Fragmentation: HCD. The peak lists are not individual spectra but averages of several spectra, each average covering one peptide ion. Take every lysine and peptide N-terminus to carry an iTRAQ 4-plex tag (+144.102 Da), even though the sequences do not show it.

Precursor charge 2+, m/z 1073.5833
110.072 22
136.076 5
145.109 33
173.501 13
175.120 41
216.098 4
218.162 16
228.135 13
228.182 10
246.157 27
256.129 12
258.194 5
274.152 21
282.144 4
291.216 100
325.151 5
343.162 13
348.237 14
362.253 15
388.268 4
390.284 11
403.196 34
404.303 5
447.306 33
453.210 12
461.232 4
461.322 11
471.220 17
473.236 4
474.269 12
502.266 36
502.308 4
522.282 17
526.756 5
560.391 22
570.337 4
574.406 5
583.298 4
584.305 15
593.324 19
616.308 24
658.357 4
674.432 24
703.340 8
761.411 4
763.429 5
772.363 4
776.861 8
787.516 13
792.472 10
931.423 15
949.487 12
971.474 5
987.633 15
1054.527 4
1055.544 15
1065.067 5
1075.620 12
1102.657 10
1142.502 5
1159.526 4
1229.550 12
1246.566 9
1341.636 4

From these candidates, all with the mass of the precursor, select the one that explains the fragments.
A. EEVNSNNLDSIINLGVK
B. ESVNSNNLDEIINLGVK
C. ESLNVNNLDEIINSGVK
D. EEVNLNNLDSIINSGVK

Answer: A (EEVNSNNLDSIINLGVK). Tally of matched b and y ions: 16 for A, 8 for B, 6 for C and 7 for D.

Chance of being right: 99%
Fragment annotation:
145.109	tag ion
228.135	int(NL)
246.157	a(1)
274.152	b(1)
291.216	y(1)
325.151	int(EVN-H2O)
343.162	int(EVN)
390.284	y(2)
403.196	b(2)
447.306	y(3)
474.269	a(3)
502.266	b(3)
560.391	y(4)
616.308	b(4)
674.432	y(5)
703.340	b(5)
787.516	y(6)
931.423	b(7)
987.633	y(8)
1065.067	precursor-NH3²⁺
1102.657	y(9)
1142.502	b(9)-NH3
1159.526	b(9)
1229.550	b(10)-NH3
1246.566	b(10)
1341.636	b(11)-H2O